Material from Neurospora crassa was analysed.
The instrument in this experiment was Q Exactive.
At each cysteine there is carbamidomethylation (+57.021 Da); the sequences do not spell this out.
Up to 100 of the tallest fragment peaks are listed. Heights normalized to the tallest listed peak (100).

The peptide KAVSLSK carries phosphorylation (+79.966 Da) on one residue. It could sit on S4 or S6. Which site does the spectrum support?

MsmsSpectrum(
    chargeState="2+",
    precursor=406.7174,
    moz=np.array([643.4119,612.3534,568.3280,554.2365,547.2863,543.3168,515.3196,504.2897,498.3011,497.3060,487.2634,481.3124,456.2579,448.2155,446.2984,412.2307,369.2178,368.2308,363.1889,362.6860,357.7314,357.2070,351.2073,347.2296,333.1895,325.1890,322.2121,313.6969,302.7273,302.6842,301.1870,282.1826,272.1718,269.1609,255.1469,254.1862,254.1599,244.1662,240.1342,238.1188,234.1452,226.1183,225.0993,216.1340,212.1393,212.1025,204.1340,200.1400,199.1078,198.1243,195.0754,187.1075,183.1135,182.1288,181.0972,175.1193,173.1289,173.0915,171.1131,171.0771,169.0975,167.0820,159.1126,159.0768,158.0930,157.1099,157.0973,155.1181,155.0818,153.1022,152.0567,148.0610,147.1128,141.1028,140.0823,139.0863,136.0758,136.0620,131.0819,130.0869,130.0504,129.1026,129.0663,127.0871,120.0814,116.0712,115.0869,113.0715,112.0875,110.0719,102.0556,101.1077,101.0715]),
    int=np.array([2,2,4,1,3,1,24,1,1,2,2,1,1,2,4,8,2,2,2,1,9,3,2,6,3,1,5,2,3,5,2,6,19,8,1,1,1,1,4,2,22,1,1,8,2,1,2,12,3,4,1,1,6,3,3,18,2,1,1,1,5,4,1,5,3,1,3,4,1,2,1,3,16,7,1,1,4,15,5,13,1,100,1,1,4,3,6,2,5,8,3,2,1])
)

Agreement with y2 at 234.1452 and y3 at 347.2296 is found for S4 but not for S6. The modified residue is S4: KAVS[Phospho]LSK.

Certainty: 0.95
Fragment matches: a1 101.11 | y1-H2O 129.10 | y1-NH3 130.09 | y1 147.11 | b2-H2O 182.13 | b2-NH3 183.11 | b2 200.14 | y2-H2O 216.13 | b4-NH3^2 225.10 | y2 234.15 | b3-NH3 282.18 | y3 347.23 | precursor-H3PO4^2 357.73 | b4-H3PO4 368.23 | b5-H3PO4 481.31 | y5-H3PO4 515.32 | b6-H3PO4 568.33